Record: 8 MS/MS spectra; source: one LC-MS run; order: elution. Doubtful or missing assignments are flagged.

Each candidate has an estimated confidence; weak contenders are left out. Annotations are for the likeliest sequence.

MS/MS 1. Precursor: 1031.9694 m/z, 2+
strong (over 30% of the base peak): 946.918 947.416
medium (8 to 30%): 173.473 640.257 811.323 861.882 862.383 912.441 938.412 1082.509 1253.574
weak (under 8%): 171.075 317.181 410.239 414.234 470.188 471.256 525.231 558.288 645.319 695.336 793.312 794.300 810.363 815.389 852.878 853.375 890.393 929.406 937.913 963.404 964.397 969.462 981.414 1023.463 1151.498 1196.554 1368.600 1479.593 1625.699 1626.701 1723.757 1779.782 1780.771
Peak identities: no ion series assigned
Ranking: not identified

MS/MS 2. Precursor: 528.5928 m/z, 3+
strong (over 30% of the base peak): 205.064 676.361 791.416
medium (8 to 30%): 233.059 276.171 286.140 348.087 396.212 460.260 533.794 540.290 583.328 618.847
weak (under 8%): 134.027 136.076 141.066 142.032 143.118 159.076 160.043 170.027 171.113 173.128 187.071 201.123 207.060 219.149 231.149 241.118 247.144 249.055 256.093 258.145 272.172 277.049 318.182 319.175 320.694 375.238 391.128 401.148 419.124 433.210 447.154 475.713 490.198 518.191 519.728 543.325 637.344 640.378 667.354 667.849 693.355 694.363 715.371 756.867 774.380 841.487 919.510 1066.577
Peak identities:
272.17  y2 +PR
540.29  y5 +PGN
637.34  y6 +P
319.18  y6++
694.36  y7 +G
791.42  y8 +P
396.21  y8++
919.51  y9 +K
460.26  y9++
1066.58  y10 +F
533.79  y10++
583.33  y11++ +V
618.85  y12++ +A
676.36  y13++ +D
756.87  y14++ +C(cm)
233.06  b2 +AC(cm)
348.09  b3 +D
419.12  b4 +A
518.19  b5 +V
667.35  y13-H2O++
667.85  y13-NH3++
205.06  a2
391.13  a4
490.20  a5
143.12  AV-CO internal
159.08  DA-CO internal
171.11  AV internal
187.07  DA internal
219.15  VF-CO internal
247.14  VF internal
249.06  C(cm)D-CO internal
276.17  FK internal
277.05  C(cm)D internal
286.14  DAV internal
318.18  AVF internal
375.24  VFK internal
433.21  DAVF internal
447.15  C(cm)DAV internal
Ranking: {"AC(cm)DAVFKPGPPGNPR": "99%"}
Backbone bonds with an ion: 11 of 14
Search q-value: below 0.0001

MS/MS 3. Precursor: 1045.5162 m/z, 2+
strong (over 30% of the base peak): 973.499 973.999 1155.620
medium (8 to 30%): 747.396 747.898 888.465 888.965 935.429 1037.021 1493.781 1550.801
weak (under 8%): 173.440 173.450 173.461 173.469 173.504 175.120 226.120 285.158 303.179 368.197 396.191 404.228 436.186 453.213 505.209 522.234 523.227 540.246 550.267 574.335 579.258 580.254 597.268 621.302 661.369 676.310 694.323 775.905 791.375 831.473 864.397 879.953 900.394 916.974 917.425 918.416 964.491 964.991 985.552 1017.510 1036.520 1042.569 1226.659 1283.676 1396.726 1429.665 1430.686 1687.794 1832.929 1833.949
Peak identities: no ion series assigned
Ranking: not identified

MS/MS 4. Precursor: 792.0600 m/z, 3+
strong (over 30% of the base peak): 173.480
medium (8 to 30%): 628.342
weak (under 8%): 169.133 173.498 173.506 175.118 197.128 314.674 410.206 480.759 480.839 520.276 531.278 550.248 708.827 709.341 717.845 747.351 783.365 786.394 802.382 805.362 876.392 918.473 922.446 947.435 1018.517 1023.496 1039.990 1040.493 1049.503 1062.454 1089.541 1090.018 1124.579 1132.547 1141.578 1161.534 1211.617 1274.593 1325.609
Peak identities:
747.35  y6
876.39  y7 +E
947.44  y8 +A
1062.45  y9 +D
1161.53  y10 +V
1274.59  y11 +L
1039.99  y18++
1089.54  y19++ +V
197.13  b2 +VP
169.13  a2
786.39  p-NH3+++
1040.49  y18++ iso1
Ranking: {"VPVPEDKYTALVDAEEQEDVK": "90%"}
Backbone bonds with an ion: 8 of 20
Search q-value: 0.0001
Likely interfering peptide: KDLYANNVMSGGTTMYPGIADR [z=3] - y1 175.12, b4 520.28, y6 628.34, b8 918.47, y8 922.45, y9 1023.50, b9 1049.50, y13 1325.61

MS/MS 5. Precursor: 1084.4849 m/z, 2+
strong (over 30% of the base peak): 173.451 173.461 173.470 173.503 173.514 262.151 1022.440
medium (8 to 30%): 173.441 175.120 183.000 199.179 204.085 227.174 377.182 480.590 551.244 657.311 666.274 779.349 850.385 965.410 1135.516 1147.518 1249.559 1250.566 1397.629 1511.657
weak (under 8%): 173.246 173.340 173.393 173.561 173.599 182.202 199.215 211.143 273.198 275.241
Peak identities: no ion series assigned
Ranking: unidentified

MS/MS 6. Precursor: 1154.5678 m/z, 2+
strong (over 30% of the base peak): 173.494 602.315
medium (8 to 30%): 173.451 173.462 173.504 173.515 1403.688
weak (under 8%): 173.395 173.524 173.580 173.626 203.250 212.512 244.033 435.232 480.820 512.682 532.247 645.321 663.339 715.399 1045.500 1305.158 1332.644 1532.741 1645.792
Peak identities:
602.32  y6
715.40  y7 +I
1332.64  y12
1403.69  y13 +A
1532.74  y14 +E
1645.79  y15 +L
663.34  b6
532.25  b5-H2O
645.32  b6-H2O
Ranking: {"IYEGSILEADC(cm)DILIPAASEK": "90%"}
Backbone bonds with an ion: 6 of 20
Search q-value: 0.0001

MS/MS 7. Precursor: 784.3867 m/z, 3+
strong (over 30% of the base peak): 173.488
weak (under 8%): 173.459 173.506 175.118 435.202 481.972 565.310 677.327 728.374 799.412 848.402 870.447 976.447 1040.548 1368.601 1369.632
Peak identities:
175.12  y1 +R
565.31  y5
728.37  y6 +Y
799.41  y7 +A
870.45  y8 +A
1040.55  y10 +GL
677.33  b6
1368.60  b13
Ranking: {"LAAC(cm)FLDSM(ox)ATLGLAAYGYGIR": "90%"}
Backbone bonds with an ion: 8 of 21
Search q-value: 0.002

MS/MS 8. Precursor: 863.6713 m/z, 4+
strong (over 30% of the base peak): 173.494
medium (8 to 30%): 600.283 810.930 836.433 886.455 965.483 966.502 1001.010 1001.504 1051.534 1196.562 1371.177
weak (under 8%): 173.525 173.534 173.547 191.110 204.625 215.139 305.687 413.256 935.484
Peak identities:
935.48  y9
886.46  y16++
965.48  y18++ +SA
1001.01  y19++ +A
1051.53  y20++ +T
1196.56  y22++ +C(cm)E
600.28  b5
215.14  a2
1001.50  y19++ iso1
Ranking: {"IEDELITFVC(cm)ETASATC(cm)PLVHKDGIDLAGFK": "60%"}

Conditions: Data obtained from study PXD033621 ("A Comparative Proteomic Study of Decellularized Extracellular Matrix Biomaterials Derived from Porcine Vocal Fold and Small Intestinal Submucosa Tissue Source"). The origin of the sample is Sus scrofa. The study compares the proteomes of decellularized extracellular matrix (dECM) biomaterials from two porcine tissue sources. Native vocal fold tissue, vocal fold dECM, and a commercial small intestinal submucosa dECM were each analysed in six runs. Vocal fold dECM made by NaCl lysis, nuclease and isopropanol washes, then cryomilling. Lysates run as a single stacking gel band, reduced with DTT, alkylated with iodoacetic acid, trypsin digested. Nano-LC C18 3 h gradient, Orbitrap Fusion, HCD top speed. Conditions of this sample: material: vocal fold; treatment: decellularized. The protease used was trypsin. Mass spectrometer used: Orbitrap Fusion.